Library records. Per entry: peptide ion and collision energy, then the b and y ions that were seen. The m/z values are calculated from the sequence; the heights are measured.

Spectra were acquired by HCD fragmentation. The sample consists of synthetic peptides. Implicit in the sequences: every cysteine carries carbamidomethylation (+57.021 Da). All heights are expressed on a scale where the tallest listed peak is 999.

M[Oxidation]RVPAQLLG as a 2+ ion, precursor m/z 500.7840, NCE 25
406.726 : 999 (b7^2),
812.445 : 944 (b7),
699.361 : 706 (b6),
350.184 : 484 (b6^2),
189.123 : 256 (y2),
463.268 : 129 (b8^2),
571.302 : 76 (b5),
403.212 : 50 (b3),
302.207 : 45 (y3),
598.356 : 20 (y6),
286.155 : 12 (b5^2),
304.144 : 9 (b2),
430.266 : 6 (y4)

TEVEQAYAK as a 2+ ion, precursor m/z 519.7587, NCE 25
808.420 : 999 (y7),
231.098 : 956 (b2),
709.352 : 390 (y6),
580.309 : 125 (y5),
330.166 : 112 (b3),
404.714 : 84 (y7^2),
452.250 : 67 (y4),
218.150 : 59 (y2),
381.213 : 59 (y3),
937.463 : 46 (y8),
147.113 : 42 (y1),
459.209 : 24 (b4),
658.304 : 17 (b6),
469.235 : 16 (y8^2),
821.368 : 7 (b7),
587.267 : 7 (b5),
892.405 : 6 (b8),
355.179 : 6 (y6^2),
290.658 : 1 (y5^2)

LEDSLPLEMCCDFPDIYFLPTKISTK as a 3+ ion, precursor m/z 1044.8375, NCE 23
1288.118 : 999 (y21^2),
558.277 : 629 (b5),
445.193 : 346 (b4),
243.134 : 216 (b2),
774.472 : 193 (y7),
358.161 : 183 (b3),
897.456 : 154 (b8),
1118.528 : 102 (y18^2),
1053.008 : 100 (y17^2),
1445.689 : 93 (y24^2),
761.929 : 75 (y13^2),
768.414 : 50 (b7),
1239.591 : 48 (y20^2),
1522.852 : 47 (y13),
887.556 : 45 (y8),
655.330 : 38 (b6),
1197.688 : 37 (y10),
835.464 : 35 (y14^2),
972.992 : 35 (y16^2),
599.348 : 34 (y10^2),
1028.497 : 33 (b9),
655.890 : 29 (y11^2),
1034.625 : 27 (y9),
448.277 : 24 (y4),
1388.176 : 23 (y23^2),
517.816 : 20 (y9^2),
387.740 : 20 (y7^2),
248.160 : 18 (y2),
147.113 : 16 (y1),
335.193 : 15 (y3)

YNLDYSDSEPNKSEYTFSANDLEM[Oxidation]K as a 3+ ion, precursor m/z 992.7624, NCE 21
278.114 : 999 (b2),
923.414 : 669 (y8),
945.433 : 615 (y16^2),
1070.482 : 444 (y9),
506.225 : 410 (b4),
1154.500 : 392 (y20^2),
765.345 : 378 (y6),
836.382 : 374 (y7),
1293.545 : 342 (y22^2),
391.198 : 256 (b3),
1087.422 : 239 (b9),
1171.530 : 227 (y10),
1334.593 : 217 (y11),
821.847 : 189 (b14^2),
1053.470 : 181 (y18^2),
669.288 : 175 (b5),
1236.031 : 172 (y21^2),
1350.087 : 139 (y23^2),
294.148 : 130 (y2),
667.800 : 110 (y11^2),
1342.070 : 109 (b23^2),
953.903 : 106 (b16^2),
1027.437 : 100 (b17^2),
903.379 : 98 (b15^2)

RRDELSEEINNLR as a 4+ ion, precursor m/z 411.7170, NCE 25
508.244 : 999 (b8^2),
516.289 : 366 (y4),
443.723 : 266 (b7^2),
402.246 : 121 (y3),
564.786 : 80 (b9^2),
379.201 : 70 (b6^2),
288.203 : 53 (y2),
175.119 : 37 (y1),
621.807 : 29 (b10^2),
629.373 : 23 (y5),
335.685 : 17 (b5^2),
279.143 : 16 (b4^2),
258.648 : 11 (y4^2),
315.190 : 8 (y5^2),
428.236 : 8 (b3),
678.829 : 7 (b11^2),
214.622 : 6 (b3^2),
758.416 : 2 (y6),
313.210 : 2 (b2),
201.627 : 2 (y3^2),
1015.480 : 2 (b8),
414.874 : 1 (b10^3),
557.279 : 1 (b4),
339.165 : 1 (b8^3),
296.151 : 1 (b7^3),
452.888 : 1 (b11^3),
757.395 : 1 (b6),
144.605 : 1 (y2^2)

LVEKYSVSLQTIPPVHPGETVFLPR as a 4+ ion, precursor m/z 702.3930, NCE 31
723.399 : 999 (y13^2),
1015.557 : 129 (y9),
431.245 : 98 (y7^2),
175.119 : 68 (y1),
674.872 : 66 (y12^2),
906.493 : 65 (b8),
213.160 : 63 (b2),
830.464 : 49 (y15^2),
482.602 : 43 (y13^3),
624.845 : 38 (b11^2),
779.941 : 34 (y14^2),
574.322 : 33 (b10^2),
1348.737 : 25 (y12),
576.812 : 24 (y10^2),
508.282 : 23 (y9^2),
732.440 : 23 (y6),
532.324 : 21 (y4),
1152.616 : 21 (y10),
342.202 : 18 (b3),
272.172 : 15 (y2)

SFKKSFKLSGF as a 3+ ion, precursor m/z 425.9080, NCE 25
166.086 : 999 (y1),
555.819 : 614 (b10^2),
521.308 : 421 (y9^2),
223.108 : 202 (y2),
594.842 : 175 (y10^2),
527.308 : 120 (b9^2),
551.319 : 117 (y5),
235.108 : 77 (b2),
491.298 : 71 (b4),
483.792 : 64 (b8^2),
427.250 : 62 (b7^2),
785.419 : 51 (y7),
698.387 : 50 (y6),
457.261 : 42 (y8^2),
289.668 : 36 (b5^2),
310.140 : 35 (y3),
913.514 : 31 (y8),
393.213 : 28 (y7^2),
578.330 : 22 (b5),
363.203 : 21 (b3),
349.697 : 14 (y6^2),
246.152 : 14 (b4^2)

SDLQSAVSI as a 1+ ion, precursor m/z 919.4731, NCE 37
316.150 : 999 (b3),
203.066 : 713 (b2),
444.209 : 302 (b4),
219.134 : 288 (y2),
531.241 : 243 (b5)

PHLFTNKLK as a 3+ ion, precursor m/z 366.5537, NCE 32
235.119 : 999 (b2),
147.113 : 258 (y1),
348.203 : 177 (b3),
388.292 : 171 (y3),
260.197 : 136 (y2),
502.335 : 91 (y4),
750.451 : 80 (y6),
603.382 : 76 (y5)